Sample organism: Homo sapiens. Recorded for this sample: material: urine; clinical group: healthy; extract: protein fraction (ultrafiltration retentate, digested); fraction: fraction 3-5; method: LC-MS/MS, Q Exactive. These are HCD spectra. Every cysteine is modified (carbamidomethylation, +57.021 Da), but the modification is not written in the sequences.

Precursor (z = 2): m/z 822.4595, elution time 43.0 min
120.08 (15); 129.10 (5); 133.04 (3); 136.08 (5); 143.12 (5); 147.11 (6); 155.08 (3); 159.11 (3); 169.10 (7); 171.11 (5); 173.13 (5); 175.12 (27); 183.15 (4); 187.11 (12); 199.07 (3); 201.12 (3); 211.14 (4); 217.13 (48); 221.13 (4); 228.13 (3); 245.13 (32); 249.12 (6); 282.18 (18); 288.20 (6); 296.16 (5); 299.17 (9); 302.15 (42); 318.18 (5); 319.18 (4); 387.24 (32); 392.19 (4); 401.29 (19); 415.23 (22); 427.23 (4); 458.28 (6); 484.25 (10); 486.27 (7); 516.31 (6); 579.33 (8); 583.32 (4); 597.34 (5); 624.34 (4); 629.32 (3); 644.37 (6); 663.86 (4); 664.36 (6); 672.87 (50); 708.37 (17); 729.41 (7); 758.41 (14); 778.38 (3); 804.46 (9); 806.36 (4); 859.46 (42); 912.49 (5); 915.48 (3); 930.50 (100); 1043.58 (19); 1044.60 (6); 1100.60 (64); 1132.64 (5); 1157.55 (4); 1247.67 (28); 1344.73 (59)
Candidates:
#1 VSLPFGIATNQDLIR (99%)
Elemental formula: C74H122N20O22 | Precursor mass error: +0.1 ppm | Matched intensity: 80% | From protein: Hemicentin-1 (HMCN1, Q96RW7) | Position in protein: 5539-5553 | Organism: Homo sapiens | Observed mass: 1642.904 Da
Fragment ions: 175.12 is y1 | 288.20 is y2 | 401.29 is y3 | 516.31 is y4 | 644.37 is y5 | 758.41 is y6 | 859.46 is y7 | 930.50 is y8 | 1043.58 is y9 | 1100.60 is y10 | 1247.67 is y11 | 624.34 is y11 2+ | 1344.73 is y12 | 672.87 is y12 2+ | 729.41 is y13 2+ | 187.11 is b2 | 912.49 is y8-H2O | 663.86 is y12-H2O 2+ | 169.10 is b2-H2O | 282.18 is b3-H2O | 583.32 is b6-H2O | 159.11 is a2 | 143.12 is internal GI-CO | 171.11 is internal GI | 173.13 is internal SL-CO | 183.15 is internal LP-CO | 201.12 is internal SL | 211.14 is internal LP | 217.13 is internal PF-CO | 245.13 is internal PF | 302.15 is internal PFG | 318.18 is internal FGI | 415.23 is internal LPFG | 486.27 is internal PFGIA | 120.08 is imm F | 664.36 is y12-H2O 2+ M+1